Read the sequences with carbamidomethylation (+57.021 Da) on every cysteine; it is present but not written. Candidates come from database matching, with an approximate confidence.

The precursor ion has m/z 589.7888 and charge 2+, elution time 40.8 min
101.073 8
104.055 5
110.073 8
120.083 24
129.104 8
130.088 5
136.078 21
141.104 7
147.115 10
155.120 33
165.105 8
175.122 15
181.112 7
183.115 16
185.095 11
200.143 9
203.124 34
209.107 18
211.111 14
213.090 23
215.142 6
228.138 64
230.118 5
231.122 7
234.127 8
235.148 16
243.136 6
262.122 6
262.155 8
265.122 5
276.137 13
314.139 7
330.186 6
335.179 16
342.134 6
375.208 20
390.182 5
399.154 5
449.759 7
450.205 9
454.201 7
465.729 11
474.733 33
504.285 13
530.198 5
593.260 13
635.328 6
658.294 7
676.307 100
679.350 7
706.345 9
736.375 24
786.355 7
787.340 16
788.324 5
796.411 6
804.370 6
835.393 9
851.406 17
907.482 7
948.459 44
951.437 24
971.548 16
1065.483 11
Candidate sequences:
#1 INFQPEDGMK | almost certain
Calculated mass: 1177.5438 Da
Matched intensity: 42%
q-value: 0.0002
Protein match: Exodeoxyribonuclease 7 large subunit (xseA, A0A291KHF5)
Residues: 73-82
Protein's organism: Brochothrix thermosphacta
Order taken from the database: P5-E6, G8-M9
Fragment matches: 147.115: y1+, 335.179: y3+, 450.205: y4+, 676.307: y6+, 804.370: y7+, 951.437: y8+, 1065.483: y9+, 228.138: b2+, 375.208: b3+, 129.104: y1-H2O+, 130.088: y1-NH3+, 658.294: y6-H2O+, 786.355: y7-H2O+, 787.340: y7-NH3+, 211.111: b2-NH3+, 200.143: a2+, 342.134: int PED, 390.182: int NFQ, 399.154: int PEDG, 530.198: int PEDGM, 101.073: immonium Q, 104.055: immonium M, 120.083: immonium F

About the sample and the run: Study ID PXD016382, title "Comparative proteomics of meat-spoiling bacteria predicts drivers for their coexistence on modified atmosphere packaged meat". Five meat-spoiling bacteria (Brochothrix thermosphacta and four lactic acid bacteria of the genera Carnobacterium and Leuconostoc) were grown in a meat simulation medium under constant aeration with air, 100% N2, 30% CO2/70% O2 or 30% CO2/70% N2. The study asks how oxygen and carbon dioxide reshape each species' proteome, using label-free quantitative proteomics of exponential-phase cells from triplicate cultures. Recorded for this sample: material: bacterial cells; medium: meat simulation medium; time: exponential growth phase. Digestion enzyme: trypsin. These are HCD spectra acquired on Q Exactive HF-X.